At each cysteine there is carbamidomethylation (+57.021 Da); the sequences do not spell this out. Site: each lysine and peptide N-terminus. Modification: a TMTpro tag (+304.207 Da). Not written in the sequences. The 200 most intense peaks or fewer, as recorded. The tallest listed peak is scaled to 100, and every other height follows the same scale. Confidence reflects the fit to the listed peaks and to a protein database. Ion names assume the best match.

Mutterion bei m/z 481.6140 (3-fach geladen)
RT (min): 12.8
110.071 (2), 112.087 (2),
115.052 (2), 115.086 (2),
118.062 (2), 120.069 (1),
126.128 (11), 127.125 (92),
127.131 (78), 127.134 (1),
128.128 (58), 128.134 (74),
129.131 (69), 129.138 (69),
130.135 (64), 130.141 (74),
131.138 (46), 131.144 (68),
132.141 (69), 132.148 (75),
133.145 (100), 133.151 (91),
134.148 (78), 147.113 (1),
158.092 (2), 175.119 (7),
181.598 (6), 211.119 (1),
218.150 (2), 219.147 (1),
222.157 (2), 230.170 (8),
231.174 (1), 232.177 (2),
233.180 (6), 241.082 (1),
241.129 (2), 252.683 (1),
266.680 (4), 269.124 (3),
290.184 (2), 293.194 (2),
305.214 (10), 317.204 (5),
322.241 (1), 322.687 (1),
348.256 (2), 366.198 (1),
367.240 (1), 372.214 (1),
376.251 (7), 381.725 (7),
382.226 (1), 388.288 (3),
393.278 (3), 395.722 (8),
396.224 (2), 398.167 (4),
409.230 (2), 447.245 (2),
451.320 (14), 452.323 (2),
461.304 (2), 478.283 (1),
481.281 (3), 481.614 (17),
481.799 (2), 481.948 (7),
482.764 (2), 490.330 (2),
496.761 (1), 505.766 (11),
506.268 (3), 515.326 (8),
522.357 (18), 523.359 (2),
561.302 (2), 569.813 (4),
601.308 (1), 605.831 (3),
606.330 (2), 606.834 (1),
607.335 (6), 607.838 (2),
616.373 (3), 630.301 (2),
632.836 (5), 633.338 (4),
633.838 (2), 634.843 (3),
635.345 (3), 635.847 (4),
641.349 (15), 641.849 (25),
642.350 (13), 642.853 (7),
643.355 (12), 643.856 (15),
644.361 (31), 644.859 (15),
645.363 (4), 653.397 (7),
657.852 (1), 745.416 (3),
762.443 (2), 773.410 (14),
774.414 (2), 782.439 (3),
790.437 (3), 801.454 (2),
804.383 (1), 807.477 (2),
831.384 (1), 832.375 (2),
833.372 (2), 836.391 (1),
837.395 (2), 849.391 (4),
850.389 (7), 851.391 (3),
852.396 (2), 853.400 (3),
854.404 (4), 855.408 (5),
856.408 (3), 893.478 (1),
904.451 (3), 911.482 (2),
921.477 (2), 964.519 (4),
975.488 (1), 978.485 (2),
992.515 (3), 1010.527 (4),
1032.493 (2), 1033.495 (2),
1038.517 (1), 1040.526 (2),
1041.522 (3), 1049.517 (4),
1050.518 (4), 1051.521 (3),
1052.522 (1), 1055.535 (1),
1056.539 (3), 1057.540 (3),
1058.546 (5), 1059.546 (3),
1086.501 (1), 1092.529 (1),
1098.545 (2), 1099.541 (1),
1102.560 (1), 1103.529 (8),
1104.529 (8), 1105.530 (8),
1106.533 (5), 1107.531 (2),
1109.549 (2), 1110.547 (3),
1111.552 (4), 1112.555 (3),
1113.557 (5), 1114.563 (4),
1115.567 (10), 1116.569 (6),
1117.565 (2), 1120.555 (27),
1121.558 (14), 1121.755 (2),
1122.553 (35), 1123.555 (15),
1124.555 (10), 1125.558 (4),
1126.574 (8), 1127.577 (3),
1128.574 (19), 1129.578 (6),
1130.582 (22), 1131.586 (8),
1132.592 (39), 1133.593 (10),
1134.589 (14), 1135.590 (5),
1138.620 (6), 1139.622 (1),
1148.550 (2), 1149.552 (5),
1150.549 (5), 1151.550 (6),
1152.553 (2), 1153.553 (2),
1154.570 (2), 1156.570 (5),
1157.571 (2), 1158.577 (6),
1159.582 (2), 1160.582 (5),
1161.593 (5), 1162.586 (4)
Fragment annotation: 133.145 -> reporter ion, 127.125 -> reporter ion, 133.151 -> reporter ion, 134.148 -> reporter ion, 127.131 -> reporter ion, 132.148 -> reporter ion, 128.134 -> reporter ion, 130.141 -> reporter ion, 129.138 -> reporter ion, 132.141 -> reporter ion, 129.131 -> reporter ion, 131.144 -> reporter ion, 130.135 -> reporter ion, 128.128 -> reporter ion, 131.138 -> reporter ion, 522.357 -> y2, 481.614 -> p+++, 773.410 -> b4-NH3, 451.320 -> y1, 126.128 -> reporter ion, 305.214 -> cleaved tag, 515.326 -> b2-NH3, 395.722 -> b4++, 481.948 -> p+++ isotope, 653.397 -> y3, 376.251 -> b1, 964.519 -> a6, 266.680 -> b2++, 904.451 -> b5-NH3, 782.439 -> y4, 790.437 -> b4, 992.515 -> b6, 921.477 -> b5, 523.359 -> y2 isotope, 348.256 -> a1, 774.414 -> b4-NH3 isotope, 911.482 -> y5, 112.087 -> imm(R-NH3), 452.323 -> y1 isotope, 762.443 -> a4, 396.224 -> b4++ isotope, 893.478 -> y5-H2O, 127.134 -> reporter ion, 322.687 -> b3-NH3++, 975.488 -> b6-NH3, 496.761 -> b6++
Suggested sequence: AREEMAK
Posterior probability: 0.99
Elemental formula: C49[13C]14H109N13[15N]4O18S
Calculated monoisotopic mass: 1441.8208 Da
Cleavages seen: 6 of 6
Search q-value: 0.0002
Source protein: Flavin-containing monooxygenase 5 (Fmo5, P97872)
Position in protein: 412-418
Species: Mus musculus
Neutral mass: 1441.820 Da

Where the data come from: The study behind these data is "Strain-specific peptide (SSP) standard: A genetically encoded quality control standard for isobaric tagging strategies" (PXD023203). Organism(s): Mus musculus. Recorded for this sample: material: liver; mixed channels: liver from 8 mouse strains (129S1/SvImJ, A/J, C57BL/6J, CAST/EiJ, NOD/ShiLtJ, NZO/HlLtJ, PWK/PhJ, WSB/EiJ). Protease: trypsin. The instrument in this experiment was Orbitrap Eclipse; ions were fragmented by HCD.